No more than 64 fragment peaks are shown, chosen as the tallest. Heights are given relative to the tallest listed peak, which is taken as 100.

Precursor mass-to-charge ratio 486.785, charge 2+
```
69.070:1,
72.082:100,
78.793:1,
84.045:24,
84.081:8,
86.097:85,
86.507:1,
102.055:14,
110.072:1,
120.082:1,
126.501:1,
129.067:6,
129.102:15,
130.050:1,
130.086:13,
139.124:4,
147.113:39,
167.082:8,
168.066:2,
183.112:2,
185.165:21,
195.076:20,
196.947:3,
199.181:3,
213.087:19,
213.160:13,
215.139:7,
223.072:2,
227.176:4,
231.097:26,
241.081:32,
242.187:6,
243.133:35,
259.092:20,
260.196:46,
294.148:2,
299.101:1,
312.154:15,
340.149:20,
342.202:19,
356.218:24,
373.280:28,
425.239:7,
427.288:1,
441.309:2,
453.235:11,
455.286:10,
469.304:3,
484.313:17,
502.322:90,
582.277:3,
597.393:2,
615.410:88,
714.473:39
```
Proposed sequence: EEVIEILK
Assignment confidence: 0.99
Lower-ranked matches: none in contention
Mods: none
Monoisotopic mass: 971.5539 Da
Intensity explained: 90%
Cleavages seen: 6 of 7
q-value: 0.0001
Protein's organism: Sordaria macrospora
Matched peaks: 72.082 imm(V); 84.045 imm(E-H2O); 84.081 imm(K-NH3); 86.097 imm(L/I); 102.055 a(1); 129.102 y(1)-H2O; 130.086 y(1)-NH3; 147.113 y(1); 185.165 internal-VI-CO; 199.181 internal-IL-CO; 213.160 internal-VI; 215.139 internal-IE-CO; 227.176 internal-IL; 231.097 a(2); 241.081 b(2)-H2O; 242.187 y(2)-H2O; 243.133 internal-IE; 259.092 b(2); 260.196 y(2); 340.149 b(3)-H2O; 342.202 internal-EVI; 356.218 internal-IEI; 373.280 y(3); 453.235 b(4)-H2O; 455.286 internal-VIEI; 469.304 internal-IEIL; 484.313 y(4)-H2O; 502.322 y(4); 582.277 b(5)-H2O; 597.393 y(5)-H2O; 615.410 y(5); 714.473 y(6)

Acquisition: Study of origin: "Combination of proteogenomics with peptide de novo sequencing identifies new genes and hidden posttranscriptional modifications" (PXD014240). Sampled organism(s): Sordaria macrospora. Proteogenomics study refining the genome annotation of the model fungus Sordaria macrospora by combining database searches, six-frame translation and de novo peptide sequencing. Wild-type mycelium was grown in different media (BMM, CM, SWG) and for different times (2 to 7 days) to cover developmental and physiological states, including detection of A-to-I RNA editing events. Sample details: strain: R19027 (wild type); genotype: wild type; genome: PRJNA391581; material: mycelium; time: 7 days; medium: BMM liquid medium; method: trypsin digestion, pH 8. Digestion of the proteins employed trypsin.